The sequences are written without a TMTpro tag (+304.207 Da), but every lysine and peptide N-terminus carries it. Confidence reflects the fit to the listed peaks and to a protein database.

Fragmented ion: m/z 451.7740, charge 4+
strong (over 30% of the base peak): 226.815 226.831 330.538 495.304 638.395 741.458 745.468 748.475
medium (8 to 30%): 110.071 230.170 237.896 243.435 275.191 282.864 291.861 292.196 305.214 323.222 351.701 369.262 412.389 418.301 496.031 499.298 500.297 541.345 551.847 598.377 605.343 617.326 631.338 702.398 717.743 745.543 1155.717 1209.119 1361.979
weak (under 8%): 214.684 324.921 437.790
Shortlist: {"KHDLPGLM[Oxidation]LR": "95%"}
Calculated monoisotopic mass: 1803.0686 Da; Mass error: -0.9 ppm; Matched intensity: 37%; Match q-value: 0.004; Residues the ladder does not order: G6-R10
Assignments:
- y(5), 605.343
- y(6) +P, 702.398
- y(6)^2+, 351.701
- b(1)^2+ +K, 369.262
- b(2)^2+ +H, 437.790
- b(2)^3+, 292.196
- b(3)^2+ +D, 495.304
- b(3)^3+, 330.538
- b(4)^2+ +L, 551.847
- y(5)-64, 541.345
- y(6)-64, 638.395
- H immonium, 110.071
- whole tag, 305.214

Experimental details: The peptides result from digestion with trypsin. Measurements were performed with Orbitrap Fusion Lumos as the instrument.